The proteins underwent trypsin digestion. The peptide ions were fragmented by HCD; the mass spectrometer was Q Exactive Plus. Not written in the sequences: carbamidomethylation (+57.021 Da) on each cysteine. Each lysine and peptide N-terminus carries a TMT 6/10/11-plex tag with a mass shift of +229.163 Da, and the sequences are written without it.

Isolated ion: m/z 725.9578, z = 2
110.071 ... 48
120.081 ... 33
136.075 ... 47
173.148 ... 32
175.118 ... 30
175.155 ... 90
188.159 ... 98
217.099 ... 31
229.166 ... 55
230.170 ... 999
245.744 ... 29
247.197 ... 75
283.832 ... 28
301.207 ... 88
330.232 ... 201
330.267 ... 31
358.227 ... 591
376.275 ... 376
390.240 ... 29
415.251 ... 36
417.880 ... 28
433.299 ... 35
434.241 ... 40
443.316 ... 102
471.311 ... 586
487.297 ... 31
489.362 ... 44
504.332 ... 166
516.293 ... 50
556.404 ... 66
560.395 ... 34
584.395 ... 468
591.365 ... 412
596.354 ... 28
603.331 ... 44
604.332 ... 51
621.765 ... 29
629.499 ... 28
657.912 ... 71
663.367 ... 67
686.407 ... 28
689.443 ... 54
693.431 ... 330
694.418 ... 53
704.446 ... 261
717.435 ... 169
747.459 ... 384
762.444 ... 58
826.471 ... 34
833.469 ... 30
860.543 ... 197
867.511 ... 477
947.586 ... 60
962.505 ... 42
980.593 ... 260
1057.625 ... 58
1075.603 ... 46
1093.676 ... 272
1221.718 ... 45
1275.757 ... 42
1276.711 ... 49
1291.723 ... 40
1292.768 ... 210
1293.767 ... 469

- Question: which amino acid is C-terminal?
  K (lysine).

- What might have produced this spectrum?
  QLIYLSQK, 99%

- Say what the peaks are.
  376.275: y1 | 504.332: y2 | 591.365: y3 | 704.446: y4 | 867.511: y5 | 980.593: y6 | 1093.676: y7 | 358.227: b1 | 471.311: b2 | 584.395: b3 | 747.459: b4 | 860.543: b5 | 1057.625: b7-H2O | 330.232: a1 | 443.316: a2 | 556.404: a3 | 717.435: precursor-NH3²⁺ | 390.240: internal LIY | 136.075: imm Y | 230.170: cleaved tag

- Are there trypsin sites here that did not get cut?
  None present.

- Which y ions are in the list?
  y1, y2, y3, y4, y5, y6 and y7.

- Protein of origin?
  Albumin (ALB, P19121), residues 243 to 250.